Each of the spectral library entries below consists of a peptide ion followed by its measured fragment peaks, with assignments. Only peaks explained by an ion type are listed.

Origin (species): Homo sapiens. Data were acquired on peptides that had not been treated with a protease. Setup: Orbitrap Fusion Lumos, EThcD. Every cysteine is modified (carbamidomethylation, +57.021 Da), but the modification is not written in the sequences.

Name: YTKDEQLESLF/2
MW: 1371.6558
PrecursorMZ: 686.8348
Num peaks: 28
120.08 83 imm F
136.08 85 imm Y
166.09 97 y1
173.13 72 int(SL-CO)
201.12 57 int(SL)
409.23 218 c3-H
410.24 361 c3
524.26 139 c4-H
525.27 232 c4
653.30 160 c5-H
654.31 745 c5
736.39 295 y6
765.33 52 b6
781.36 72 c6-H
782.37 581 c6
894.44 93 c7-H
895.45 291 c7
965.45 63 z8+H
980.47 137 y8
1007.47 92 b8
1023.49 301 c8-H
1024.50 487 c8
1108.56 83 y9
1111.53 756 c9
1192.58 89 y10-NH3
1193.58 254 z10
1207.59 71 b10
1224.62 999 c10
Probability correct: 0.99

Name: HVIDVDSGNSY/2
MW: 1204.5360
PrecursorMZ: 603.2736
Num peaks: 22
110.07 127 imm H
136.08 152 imm Y
182.08 144 y1
209.14 220 a2
237.13 321 b2
332.21 159 b3-H2O
350.22 99 b3
367.25 771 c3
465.25 143 b4
482.27 616 c4
564.32 208 b5
581.34 456 c5
679.35 171 b6
695.36 224 c6-H
696.37 553 c6
783.41 95 c7
823.39 105 b8
840.43 641 c8
937.45 119 b9
954.47 999 c9
1024.47 100 b10
1041.50 940 c10
Probability correct: 0.99

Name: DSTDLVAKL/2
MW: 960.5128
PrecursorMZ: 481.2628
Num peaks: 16
175.07 185 a2
260.20 278 y2
315.22 257 z3
330.16 90 int(TDL)
331.23 230 y3
414.29 355 z4
430.30 253 y4
527.37 628 z5
543.39 154 y5
631.29 201 b6
702.34 334 b7
719.36 627 c7
742.44 134 y7-NH3
743.45 136 z7
829.47 138 y8-NH3
847.45 999 c8
Probability correct: 0.99